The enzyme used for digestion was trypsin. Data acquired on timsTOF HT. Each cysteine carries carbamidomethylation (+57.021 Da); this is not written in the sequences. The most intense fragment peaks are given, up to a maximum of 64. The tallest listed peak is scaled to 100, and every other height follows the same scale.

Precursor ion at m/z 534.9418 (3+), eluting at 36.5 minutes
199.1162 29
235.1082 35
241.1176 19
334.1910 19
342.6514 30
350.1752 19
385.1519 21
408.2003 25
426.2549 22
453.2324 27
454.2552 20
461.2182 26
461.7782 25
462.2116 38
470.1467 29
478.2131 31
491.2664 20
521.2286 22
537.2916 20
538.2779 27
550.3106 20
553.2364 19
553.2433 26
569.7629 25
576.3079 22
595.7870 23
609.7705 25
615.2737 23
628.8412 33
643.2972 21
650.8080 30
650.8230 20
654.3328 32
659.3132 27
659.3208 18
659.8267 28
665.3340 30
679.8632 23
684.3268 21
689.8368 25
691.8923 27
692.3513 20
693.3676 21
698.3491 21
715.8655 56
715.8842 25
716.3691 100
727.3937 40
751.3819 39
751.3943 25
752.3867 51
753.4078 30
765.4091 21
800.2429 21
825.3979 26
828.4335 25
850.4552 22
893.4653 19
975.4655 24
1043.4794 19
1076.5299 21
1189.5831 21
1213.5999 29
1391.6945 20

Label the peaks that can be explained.
462.2116	y4
825.3979	y7
538.2779	y9++
1189.5831	y10
659.3208	y11++
715.8655	y12++
751.3819	y13++
665.3340	b6
650.8080	y11-NH3++
684.3268	b12-H2O++
659.8267	y11++ isotope

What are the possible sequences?
TALQNHLSYLEDAK, 99%

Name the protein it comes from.
HTH arsR-type domain-containing protein (NEF87_001529, A0ABY6HRP7), residues 59 to 72.

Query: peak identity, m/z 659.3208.
That peak, m/z 659.3208, is y11++: the last 11 residues (QNHLSYLEDAK), charge 2+.

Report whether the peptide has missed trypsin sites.
Count: 0.

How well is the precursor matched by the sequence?
Against the calculated m/z of 534.9423, the error is -0.9 ppm.